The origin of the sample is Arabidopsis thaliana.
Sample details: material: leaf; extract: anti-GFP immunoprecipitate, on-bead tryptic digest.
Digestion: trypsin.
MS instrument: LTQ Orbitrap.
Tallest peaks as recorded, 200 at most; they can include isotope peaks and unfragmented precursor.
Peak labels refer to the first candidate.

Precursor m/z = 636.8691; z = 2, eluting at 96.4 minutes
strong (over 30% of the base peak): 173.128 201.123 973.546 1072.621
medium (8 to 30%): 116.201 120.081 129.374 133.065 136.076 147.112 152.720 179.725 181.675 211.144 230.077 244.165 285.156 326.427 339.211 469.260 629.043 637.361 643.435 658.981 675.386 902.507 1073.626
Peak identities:
- 147.11: y1 +K
- 244.17: y2 +P
- 675.39: y6
- 902.51: y8 +NI
- 973.55: y9 +A
- 1072.62: y10 +V
- 201.12: b2 +TV
- 173.13: a2
- 285.16: int. VAN
- 120.08: immonium F
- 1073.63: y10 13C
First choice: TVVANIANVFPK
Match confidence: 99%
Chemical formula: C59H97N15O16
Bonds covered: 6 of 11
Residues the ladder does not order: T1-V2, N5-I6, A7-F10